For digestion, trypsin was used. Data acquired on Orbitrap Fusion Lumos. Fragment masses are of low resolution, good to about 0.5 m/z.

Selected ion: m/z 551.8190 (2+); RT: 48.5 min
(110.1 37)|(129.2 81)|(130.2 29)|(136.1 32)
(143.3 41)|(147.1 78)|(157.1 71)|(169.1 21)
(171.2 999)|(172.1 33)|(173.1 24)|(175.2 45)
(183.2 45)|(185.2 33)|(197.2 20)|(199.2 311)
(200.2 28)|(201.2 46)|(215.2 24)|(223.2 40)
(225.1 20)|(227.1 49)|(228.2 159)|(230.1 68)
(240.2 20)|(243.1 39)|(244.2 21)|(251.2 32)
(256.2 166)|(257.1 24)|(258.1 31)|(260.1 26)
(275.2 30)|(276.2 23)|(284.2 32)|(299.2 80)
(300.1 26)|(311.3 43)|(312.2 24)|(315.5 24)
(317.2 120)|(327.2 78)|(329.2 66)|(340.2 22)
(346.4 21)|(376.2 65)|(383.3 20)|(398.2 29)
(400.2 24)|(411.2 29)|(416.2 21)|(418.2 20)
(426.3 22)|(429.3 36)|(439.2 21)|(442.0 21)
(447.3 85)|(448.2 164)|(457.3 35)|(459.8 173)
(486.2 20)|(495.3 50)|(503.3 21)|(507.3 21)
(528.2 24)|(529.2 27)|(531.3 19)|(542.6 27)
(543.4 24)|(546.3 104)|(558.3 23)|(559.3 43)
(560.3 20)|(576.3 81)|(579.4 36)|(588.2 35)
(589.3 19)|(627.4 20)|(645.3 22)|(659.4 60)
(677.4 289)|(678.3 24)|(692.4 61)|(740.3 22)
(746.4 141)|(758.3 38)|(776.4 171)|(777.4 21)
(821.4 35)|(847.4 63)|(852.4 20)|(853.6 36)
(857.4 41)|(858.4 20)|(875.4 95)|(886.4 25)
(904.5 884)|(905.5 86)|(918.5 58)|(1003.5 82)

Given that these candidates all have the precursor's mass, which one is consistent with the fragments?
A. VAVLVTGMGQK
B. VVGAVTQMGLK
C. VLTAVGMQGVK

Best fit: B

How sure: 99%
Labelled peaks:
- y1-H2O, 129.2
- y1, 147.1
- a2, 171.2
- b2, 199.2
- a3, 228.2
- y2-NH3, 243.1
- b3, 256.2
- y2, 260.1
- y3, 317.2
- b4, 327.2
- b5, 426.3
- y4, 448.2
- y5-NH3, 559.3
- y5-NH3 M+1, 560.3
- y5, 576.3
- y6-H2O, 659.4
- y6, 677.4
- y6 M+1, 678.3
- y7, 776.4
- y7 M+1, 777.4
- y8, 847.4
- y9, 904.5
- y9 M+1, 905.5
- y10, 1003.5